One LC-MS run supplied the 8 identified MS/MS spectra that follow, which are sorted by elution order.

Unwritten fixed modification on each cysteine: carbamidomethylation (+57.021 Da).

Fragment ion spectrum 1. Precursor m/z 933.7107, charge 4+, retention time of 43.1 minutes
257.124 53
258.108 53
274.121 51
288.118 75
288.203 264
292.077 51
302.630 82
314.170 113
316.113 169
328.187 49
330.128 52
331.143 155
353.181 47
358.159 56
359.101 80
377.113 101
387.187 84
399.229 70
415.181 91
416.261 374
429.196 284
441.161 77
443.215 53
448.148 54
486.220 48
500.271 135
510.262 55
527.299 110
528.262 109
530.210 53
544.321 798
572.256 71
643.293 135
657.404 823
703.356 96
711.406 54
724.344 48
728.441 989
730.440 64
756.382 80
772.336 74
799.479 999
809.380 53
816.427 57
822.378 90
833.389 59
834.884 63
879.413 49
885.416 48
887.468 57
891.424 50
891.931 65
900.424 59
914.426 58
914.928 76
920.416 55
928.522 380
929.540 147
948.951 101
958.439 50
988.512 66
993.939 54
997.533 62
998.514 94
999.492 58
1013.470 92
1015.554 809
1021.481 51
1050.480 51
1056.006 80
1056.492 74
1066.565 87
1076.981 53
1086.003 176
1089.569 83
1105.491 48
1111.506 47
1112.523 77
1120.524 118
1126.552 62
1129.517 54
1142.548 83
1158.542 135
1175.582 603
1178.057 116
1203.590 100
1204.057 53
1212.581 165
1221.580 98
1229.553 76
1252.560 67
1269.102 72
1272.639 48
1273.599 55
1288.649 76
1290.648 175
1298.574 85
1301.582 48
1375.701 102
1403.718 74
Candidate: LAEDVDLEQIANDAHGHVGADLASLCSEAALQQIR picked at isotope +2
Conf.: 0.99
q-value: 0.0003
Organism: Echinococcus multilocularis
Peak labels: 288.20 -> y2, 416.26 -> y3, 544.32 -> y4, 657.40 -> y5, 728.44 -> y6, 799.48 -> y7, 928.52 -> y8, 1015.55 -> y9, 1175.58 -> y10, 1375.70 -> y12, 314.17 -> b3, 429.20 -> b4, 528.26 -> b5, 643.29 -> b6, 756.38 -> b7, 885.42 -> b8, 1013.47 -> b9, 1126.55 -> b10, 914.93 -> b17(2+), 1086.00 -> b21(2+), 724.34 -> b21(3+), 1142.55 -> b22(2+), 1178.06 -> b23(2+), 1221.58 -> b24(2+), 527.30 -> y4-NH3, 711.41 -> y6-NH3, 997.53 -> y9-H2O, 510.26 -> b5-H2O, 809.38 -> b15-NH3(2+), 1212.58 -> b24-H2O(2+), 500.27 -> a5, 257.12 -> QQ internal, 258.11 -> EQ internal, 274.12 -> LC internal, 288.12 -> SEA internal, 316.11 -> AED internal, 328.19 -> VDL internal, 330.13 -> DVD internal, 358.16 -> DLE internal, 359.10 -> CSE-H2O internal, 377.11 -> CSE internal, 387.19 -> DLAS internal, 415.18 -> AEDV internal, 443.22 -> DVDL internal, 448.15 -> CSEA internal, 486.22 -> DLEQ internal

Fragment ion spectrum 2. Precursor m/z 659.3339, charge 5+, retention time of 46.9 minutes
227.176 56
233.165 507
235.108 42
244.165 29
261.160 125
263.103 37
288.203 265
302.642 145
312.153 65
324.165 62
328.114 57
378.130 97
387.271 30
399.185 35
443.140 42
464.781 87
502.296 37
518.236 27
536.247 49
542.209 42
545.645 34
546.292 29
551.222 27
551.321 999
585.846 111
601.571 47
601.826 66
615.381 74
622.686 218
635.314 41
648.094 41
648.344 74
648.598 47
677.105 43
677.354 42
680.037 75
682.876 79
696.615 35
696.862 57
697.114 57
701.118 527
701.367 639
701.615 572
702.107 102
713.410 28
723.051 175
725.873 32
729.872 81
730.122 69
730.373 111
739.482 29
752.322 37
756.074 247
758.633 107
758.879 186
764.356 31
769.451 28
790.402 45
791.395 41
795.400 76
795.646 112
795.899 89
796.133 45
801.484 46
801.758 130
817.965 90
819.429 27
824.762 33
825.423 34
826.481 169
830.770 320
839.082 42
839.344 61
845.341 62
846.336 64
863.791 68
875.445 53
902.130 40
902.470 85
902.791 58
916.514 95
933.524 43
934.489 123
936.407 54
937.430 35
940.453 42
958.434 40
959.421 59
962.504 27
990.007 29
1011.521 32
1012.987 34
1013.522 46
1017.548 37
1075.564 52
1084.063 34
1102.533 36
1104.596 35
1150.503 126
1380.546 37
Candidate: IFDDPDVSHVEGDVDPIRDLEIIREELR picked at isotope +1
Conf.: 0.99
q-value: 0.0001
Organism: Echinococcus multilocularis
Peak labels: 288.20 -> y2, 546.29 -> y4, 464.78 -> y7(2+), 585.85 -> y9(2+), 826.48 -> y13(2+), 551.32 -> y13(3+), 933.52 -> y15(2+), 622.69 -> y15(3+), 680.04 -> y17(3+), 1084.06 -> y18(2+), 723.05 -> y18(3+), 756.07 -> y19(3+), 801.76 -> y20(3+), 830.77 -> y21(3+), 863.79 -> y22(3+), 902.13 -> y23(3+), 934.49 -> y24(3+), 261.16 -> b2, 817.97 -> y13-NH3(2+), 1075.56 -> y18-NH3(2+), 233.17 -> a2, 312.15 -> PDV internal, 324.17 -> VSH internal, 328.11 -> DDP internal, 378.13 -> FDD internal, 399.19 -> PDVS internal, 443.14 -> DDPD internal, 536.25 -> PDVSH internal, 635.31 -> PDVSHV internal, 902.47 -> y23(3+) isotope

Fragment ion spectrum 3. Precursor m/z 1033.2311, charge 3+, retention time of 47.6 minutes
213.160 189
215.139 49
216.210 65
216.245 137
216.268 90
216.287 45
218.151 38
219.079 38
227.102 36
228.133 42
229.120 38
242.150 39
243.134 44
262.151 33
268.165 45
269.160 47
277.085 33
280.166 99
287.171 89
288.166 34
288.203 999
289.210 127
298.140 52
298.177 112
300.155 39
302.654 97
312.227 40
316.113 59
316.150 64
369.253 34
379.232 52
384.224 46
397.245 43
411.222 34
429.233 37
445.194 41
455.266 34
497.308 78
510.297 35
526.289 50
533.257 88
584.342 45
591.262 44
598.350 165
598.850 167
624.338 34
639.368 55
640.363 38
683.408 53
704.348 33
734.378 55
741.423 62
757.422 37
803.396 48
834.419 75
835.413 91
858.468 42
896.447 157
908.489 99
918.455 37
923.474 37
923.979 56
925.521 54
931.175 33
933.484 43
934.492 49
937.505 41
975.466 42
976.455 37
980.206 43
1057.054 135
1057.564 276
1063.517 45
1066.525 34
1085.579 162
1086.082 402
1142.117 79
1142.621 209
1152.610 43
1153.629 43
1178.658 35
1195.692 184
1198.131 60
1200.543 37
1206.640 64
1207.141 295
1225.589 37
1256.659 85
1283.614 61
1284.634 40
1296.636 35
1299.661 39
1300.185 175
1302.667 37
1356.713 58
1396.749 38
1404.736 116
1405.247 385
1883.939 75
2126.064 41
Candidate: TGKPLSVELGPGIMGSIFDGIQ(+0.98)RPLQDIR picked at isotope +2
Conf.: 0.85
Organism: Echinococcus multilocularis
Peak labels: 288.20 -> y2, 741.42 -> y6, 598.85 -> y10(2+), 858.47 -> y15(2+), 923.98 -> y16(2+), 1057.56 -> y19(2+), 1086.08 -> y20(2+), 1142.62 -> y21(2+), 1207.14 -> y22(2+), 1256.66 -> y23(2+), 1300.19 -> y24(2+), 1356.71 -> y25(2+), 1405.25 -> y26(2+), 287.17 -> b3, 384.22 -> b4, 497.31 -> b5, 584.34 -> b6, 683.41 -> b7, 925.52 -> b9, 1404.74 -> b27(2+), 1178.66 -> y10-H2O, 1198.13 -> y22-H2O(2+), 1396.75 -> y26-NH3(2+), 269.16 -> b3-H2O, 215.14 -> EL-CO internal, 229.12 -> VE internal, 242.15 -> LQ internal, 243.13 -> EL internal, 268.17 -> LGP internal, 280.17 -> PLS-H2O internal, 298.14 -> SVE-H2O internal, 298.18 -> PLS internal, 300.16 -> ELG internal, 316.15 -> SVE internal, 397.25 -> PLSV internal, 429.23 -> LSVE internal, 526.29 -> PLSVE internal, 639.37 -> PLSVEL internal

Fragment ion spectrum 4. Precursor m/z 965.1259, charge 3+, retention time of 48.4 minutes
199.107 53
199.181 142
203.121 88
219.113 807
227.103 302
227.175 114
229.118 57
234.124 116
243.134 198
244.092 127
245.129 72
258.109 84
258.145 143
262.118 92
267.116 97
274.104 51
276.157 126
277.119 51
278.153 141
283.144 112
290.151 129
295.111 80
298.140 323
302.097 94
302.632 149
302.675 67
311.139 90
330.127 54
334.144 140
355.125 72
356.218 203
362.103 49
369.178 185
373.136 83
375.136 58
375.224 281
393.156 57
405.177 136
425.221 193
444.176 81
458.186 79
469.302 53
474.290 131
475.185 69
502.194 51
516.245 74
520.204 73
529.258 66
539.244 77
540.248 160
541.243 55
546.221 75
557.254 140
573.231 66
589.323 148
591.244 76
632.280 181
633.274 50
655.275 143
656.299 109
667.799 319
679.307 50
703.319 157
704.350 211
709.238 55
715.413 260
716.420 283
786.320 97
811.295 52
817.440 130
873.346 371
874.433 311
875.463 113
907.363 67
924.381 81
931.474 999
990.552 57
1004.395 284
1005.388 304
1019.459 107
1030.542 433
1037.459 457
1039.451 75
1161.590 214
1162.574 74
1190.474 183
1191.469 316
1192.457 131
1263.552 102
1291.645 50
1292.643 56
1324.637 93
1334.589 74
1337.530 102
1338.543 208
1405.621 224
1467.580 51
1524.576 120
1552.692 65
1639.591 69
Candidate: ILSGEMDQYPEAAFYM(+15.99)VGGIDDVVEK picked at isotope +1
Conf.: 0.90
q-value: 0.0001
Organism: Echinococcus multilocularis
Peak labels: 276.16 -> y2, 375.22 -> y3, 474.29 -> y4, 589.32 -> y5, 704.35 -> y6, 817.44 -> y7, 931.47 -> y9, 1030.54 -> y10, 227.18 -> b2, 1037.46 -> b9, 1263.55 -> b11, 1334.59 -> b12, 1405.62 -> b13, 1552.69 -> b14, 258.15 -> y2-H2O, 1019.46 -> b9-H2O, 199.18 -> a2, 274.10 -> SGE internal, 290.15 -> AAF internal, 298.14 -> PEA internal, 330.13 -> DDV internal, 369.18 -> PEAA internal, 516.25 -> PEAAF internal, 679.31 -> PEAAFY internal

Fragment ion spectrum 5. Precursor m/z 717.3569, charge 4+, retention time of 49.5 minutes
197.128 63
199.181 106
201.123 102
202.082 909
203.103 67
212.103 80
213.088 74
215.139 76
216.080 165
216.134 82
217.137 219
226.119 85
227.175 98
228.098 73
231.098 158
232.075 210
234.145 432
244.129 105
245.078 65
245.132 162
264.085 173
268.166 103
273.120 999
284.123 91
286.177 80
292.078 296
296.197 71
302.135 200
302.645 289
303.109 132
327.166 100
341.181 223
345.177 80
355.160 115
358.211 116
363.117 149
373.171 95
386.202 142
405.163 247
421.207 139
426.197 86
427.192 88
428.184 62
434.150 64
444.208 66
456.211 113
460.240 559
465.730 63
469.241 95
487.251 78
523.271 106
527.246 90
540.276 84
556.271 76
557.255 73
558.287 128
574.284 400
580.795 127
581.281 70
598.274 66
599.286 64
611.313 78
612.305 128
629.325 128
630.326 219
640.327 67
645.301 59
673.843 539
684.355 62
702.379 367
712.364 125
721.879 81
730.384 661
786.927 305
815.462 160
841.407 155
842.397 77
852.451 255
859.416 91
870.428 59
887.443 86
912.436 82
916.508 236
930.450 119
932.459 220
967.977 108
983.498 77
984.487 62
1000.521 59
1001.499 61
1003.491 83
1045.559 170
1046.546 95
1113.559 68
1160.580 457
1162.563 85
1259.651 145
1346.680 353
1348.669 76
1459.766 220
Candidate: SNAITAATEAACMILSVDETIKNPESK picked at isotope +2
Conf.: 0.99
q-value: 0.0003
Organism: Echinococcus multilocularis
Peak labels: 234.15 -> y2, 460.24 -> y4, 574.28 -> y5, 702.38 -> y6, 815.46 -> y7, 916.51 -> y8, 1045.56 -> y9, 1160.58 -> y10, 580.80 -> y10(2+), 1259.65 -> y11, 630.33 -> y11(2+), 1346.68 -> y12, 673.84 -> y12(2+), 1459.77 -> y13, 786.93 -> y14(2+), 852.45 -> y15(2+), 932.46 -> y16(2+), 967.98 -> y17(2+), 1003.49 -> y18(2+), 202.08 -> b2, 273.12 -> b3, 386.20 -> b4, 487.25 -> b5, 558.29 -> b6, 629.33 -> b7, 859.42 -> b9, 930.45 -> b10, 1001.50 -> b11, 216.13 -> y2-H2O, 345.18 -> y3-H2O, 556.27 -> y5-H2O, 557.26 -> y5-NH3, 721.88 -> y13-NH3(2+), 469.24 -> b5-H2O, 540.28 -> b6-H2O, 611.31 -> b7-H2O, 612.31 -> b7-NH3, 841.41 -> b9-H2O, 842.40 -> b9-NH3, 912.44 -> b10-H2O, 358.21 -> a4, 197.13 -> IT-H2O internal, 199.18 -> IL-CO internal, 201.12 -> LS internal, 203.10 -> TE-CO internal, 212.10 -> NP internal, 213.09 -> TE-H2O internal, 215.14 -> IT internal, 217.14 -> MI-CO internal, 226.12 -> TAA-H2O internal, 227.18 -> IL internal, 231.10 -> TE internal, 232.08 -> AC internal, 244.13 -> TAA internal, 245.08 -> DE internal, 245.13 -> MI internal, 264.09 -> CM-CO internal, 268.17 -> AIT-H2O internal, 284.12 -> ATE-H2O internal, 286.18 -> AIT internal, 292.08 -> CM internal, 302.14 -> ATE internal, 363.12 -> ACM internal, 373.17 -> AATE internal, 405.16 -> CMI internal, 434.15 -> AACM internal

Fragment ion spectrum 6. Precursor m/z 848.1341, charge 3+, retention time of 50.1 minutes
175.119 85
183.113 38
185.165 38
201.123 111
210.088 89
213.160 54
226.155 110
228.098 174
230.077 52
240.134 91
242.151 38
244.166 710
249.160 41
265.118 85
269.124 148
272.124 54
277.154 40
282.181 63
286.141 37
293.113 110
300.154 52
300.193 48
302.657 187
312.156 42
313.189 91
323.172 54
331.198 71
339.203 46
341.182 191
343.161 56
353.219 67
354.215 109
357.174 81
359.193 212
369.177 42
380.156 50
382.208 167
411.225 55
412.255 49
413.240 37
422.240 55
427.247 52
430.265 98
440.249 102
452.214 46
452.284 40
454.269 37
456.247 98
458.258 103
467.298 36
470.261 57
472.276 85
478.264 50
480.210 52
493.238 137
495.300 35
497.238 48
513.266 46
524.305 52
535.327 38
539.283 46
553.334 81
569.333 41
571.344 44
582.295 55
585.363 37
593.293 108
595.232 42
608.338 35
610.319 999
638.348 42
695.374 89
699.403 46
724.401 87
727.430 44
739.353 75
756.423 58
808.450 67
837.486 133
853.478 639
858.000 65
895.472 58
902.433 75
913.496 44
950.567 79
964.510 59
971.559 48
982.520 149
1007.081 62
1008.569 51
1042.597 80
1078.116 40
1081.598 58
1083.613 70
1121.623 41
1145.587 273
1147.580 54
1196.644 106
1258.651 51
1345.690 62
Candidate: GTSLVLGVDALGLSIYEPGNLLDPK picked at isotope +1
Conf.: 0.99
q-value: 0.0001
Organism: Echinococcus multilocularis
Peak labels: 244.17 -> y2, 472.28 -> y4, 585.36 -> y5, 699.40 -> y6, 756.42 -> y7, 853.48 -> y8, 427.25 -> y8(2+), 982.52 -> y9, 1145.59 -> y10, 1258.65 -> y11, 1345.69 -> y12, 359.19 -> b4, 458.26 -> b5, 571.34 -> b6, 727.43 -> b8, 913.50 -> b10, 1083.61 -> b12, 226.16 -> y2-H2O, 454.27 -> y4-H2O, 964.51 -> y9-H2O, 228.10 -> b3-H2O, 341.18 -> b4-H2O, 440.25 -> b5-H2O, 553.33 -> b6-H2O, 895.47 -> b10-H2O, 1008.57 -> b11-H2O, 331.20 -> a4, 430.27 -> a5, 242.15 -> ALG internal, 269.12 -> PGN internal, 272.12 -> GVD internal, 282.18 -> SLV-H2O internal, 286.14 -> VDA internal, 300.15 -> DAL internal, 300.19 -> SLV internal, 343.16 -> GVDA internal, 357.17 -> DALG internal, 382.21 -> PGNL internal, 456.25 -> NLLD internal, 610.32 -> PGNLLD internal

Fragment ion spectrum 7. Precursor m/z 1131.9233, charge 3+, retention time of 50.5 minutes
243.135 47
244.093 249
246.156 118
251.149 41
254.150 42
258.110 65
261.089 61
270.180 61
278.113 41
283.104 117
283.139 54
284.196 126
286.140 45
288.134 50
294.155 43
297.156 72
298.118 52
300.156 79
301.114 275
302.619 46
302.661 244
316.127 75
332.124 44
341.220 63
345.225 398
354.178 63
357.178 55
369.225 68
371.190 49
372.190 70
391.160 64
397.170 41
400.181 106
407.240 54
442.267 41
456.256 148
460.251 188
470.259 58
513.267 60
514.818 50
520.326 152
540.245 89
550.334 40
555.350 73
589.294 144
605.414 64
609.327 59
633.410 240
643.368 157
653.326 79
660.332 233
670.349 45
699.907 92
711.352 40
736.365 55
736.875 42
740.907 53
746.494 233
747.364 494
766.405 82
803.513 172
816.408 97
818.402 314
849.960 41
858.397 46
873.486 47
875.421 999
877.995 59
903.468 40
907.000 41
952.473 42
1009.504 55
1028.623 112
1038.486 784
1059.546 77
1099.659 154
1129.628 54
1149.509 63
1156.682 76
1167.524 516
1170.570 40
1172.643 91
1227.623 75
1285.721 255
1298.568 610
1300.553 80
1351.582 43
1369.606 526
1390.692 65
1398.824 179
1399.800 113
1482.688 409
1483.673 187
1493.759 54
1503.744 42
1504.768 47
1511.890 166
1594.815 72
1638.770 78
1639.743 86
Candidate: ILGVHLLGPQAGELINEGVLAMEYGASAEDVAR picked at isotope +1
Conf.: 0.98
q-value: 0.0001
Organism: Echinococcus multilocularis
Peak labels: 246.16 -> y2, 345.23 -> y3, 460.25 -> y4, 589.29 -> y5, 660.33 -> y6, 747.36 -> y7, 818.40 -> y8, 875.42 -> y9, 1038.49 -> y10, 1167.52 -> y11, 1298.57 -> y12, 1369.61 -> y13, 1482.69 -> y14, 1638.77 -> y16, 284.20 -> b3, 520.33 -> b5, 633.41 -> b6, 746.49 -> b7, 803.51 -> b8, 1028.62 -> b10, 514.82 -> b10(2+), 1099.66 -> b11, 550.33 -> b11(2+), 1156.68 -> b12, 1285.72 -> b13, 643.37 -> b13(2+), 1398.82 -> b14, 699.91 -> b14(2+), 1511.89 -> b15, 878.00 -> b17(2+), 858.40 -> y9-NH3, 1149.51 -> y11-H2O, 1351.58 -> y13-H2O, 605.41 -> a6, 243.14 -> EL internal, 244.09 -> NE internal, 251.15 -> HL internal, 258.11 -> AGE internal, 261.09 -> ME internal, 270.18 -> LGV internal, 283.10 -> NEG-H2O internal, 283.14 -> GPQ internal, 286.14 -> EGV internal, 294.16 -> GVH internal, 297.16 -> PQA internal, 300.16 -> GEL internal, 301.11 -> NEG internal, 341.22 -> LIN internal, 354.18 -> GPQA internal, 357.18 -> INE internal, 371.19 -> AGEL internal, 400.18 -> NEGV internal, 407.24 -> LGVH internal, 470.26 -> ELIN internal

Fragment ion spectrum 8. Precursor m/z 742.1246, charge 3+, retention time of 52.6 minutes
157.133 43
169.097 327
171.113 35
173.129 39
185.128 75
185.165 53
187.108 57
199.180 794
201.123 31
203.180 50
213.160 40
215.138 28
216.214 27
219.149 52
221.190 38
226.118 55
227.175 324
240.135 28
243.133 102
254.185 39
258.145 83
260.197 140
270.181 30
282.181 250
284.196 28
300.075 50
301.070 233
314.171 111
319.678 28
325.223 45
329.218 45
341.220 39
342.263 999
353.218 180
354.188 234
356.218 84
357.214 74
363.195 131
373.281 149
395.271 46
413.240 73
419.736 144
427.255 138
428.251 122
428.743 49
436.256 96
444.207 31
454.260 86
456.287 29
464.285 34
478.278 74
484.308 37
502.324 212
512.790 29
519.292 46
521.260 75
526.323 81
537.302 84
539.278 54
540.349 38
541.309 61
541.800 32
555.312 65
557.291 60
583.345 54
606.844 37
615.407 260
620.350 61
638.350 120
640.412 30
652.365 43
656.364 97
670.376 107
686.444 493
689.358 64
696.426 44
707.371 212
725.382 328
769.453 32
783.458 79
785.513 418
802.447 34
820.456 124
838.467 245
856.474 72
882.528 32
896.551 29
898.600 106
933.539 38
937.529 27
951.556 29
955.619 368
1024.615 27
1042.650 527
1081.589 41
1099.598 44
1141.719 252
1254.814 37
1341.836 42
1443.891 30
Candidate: IIPAIATTTSIVSGLVAIELLK picked at isotope +1
Conf.: 0.99
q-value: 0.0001
Organism: Echinococcus multilocularis
Peak labels: 260.20 -> y2, 373.28 -> y3, 502.32 -> y4, 615.41 -> y5, 686.44 -> y6, 785.51 -> y7, 898.60 -> y8, 955.62 -> y9, 1042.65 -> y10, 1141.72 -> y11, 1254.81 -> y12, 1341.84 -> y13, 227.18 -> b2, 882.53 -> b9, 484.31 -> y4-H2O, 951.56 -> b10-H2O, 199.18 -> a2, 240.14 -> SGL-H2O internal, 258.15 -> SGL internal, 270.18 -> GLV internal, 282.18 -> IPA internal, 284.20 -> LVA internal, 314.17 -> AIE internal, 341.22 -> GLVA internal, 353.22 -> PAIA internal, 356.22 -> IEL internal, 357.21 -> AIAT internal, 413.24 -> VAIE internal, 427.26 -> AIEL internal, 555.31 -> PAIATT internal

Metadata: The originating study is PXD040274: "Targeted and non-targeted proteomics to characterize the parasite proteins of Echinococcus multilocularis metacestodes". The specimen is from Echinococcus multilocularis. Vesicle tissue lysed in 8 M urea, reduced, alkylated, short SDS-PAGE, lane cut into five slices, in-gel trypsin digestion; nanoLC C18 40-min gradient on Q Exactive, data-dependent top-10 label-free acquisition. The sample: material: metacestode vesicle tissue; method: nanoLC C18, Q Exactive, data-dependent label-free. Proteins were subjected to digestion with trypsin. Tandem mass spectra were obtained by HCD.